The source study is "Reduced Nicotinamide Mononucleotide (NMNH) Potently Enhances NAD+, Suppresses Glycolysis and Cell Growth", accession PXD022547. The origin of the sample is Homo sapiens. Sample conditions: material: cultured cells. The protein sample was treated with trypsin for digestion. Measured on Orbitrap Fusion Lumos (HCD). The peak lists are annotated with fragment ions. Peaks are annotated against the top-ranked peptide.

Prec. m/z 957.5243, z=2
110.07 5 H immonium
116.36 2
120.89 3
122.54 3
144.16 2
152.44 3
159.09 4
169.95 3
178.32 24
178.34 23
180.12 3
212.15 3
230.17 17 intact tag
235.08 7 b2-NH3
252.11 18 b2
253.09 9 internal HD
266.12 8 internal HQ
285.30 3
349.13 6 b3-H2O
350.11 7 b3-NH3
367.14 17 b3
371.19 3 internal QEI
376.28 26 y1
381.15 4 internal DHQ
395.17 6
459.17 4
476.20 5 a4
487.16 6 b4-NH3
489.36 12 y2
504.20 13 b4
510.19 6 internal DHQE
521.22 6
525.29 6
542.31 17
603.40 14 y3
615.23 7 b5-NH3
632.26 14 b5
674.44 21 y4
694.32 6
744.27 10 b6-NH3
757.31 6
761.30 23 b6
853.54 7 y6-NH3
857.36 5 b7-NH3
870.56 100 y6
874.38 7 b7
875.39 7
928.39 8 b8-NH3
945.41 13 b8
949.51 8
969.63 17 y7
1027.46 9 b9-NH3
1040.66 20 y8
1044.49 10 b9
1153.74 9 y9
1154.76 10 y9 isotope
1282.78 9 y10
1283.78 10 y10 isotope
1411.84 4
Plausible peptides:
#1 NHDHQEIAVPVANLK(+229.16), probability 0.99
Modified residues: a TMT 6/10/11-plex tag on K15
Precursor mass error: +1.0 ppm
Intensity explained: 77%
Bonds covered: 12 of 14
Protein: Nucleoplasmin-3 (NPM3, O75607)
Position in protein: 88-102
Neutral mass: 1913.034 Da
Residues the ladder does not order: N1-H2, P10-V11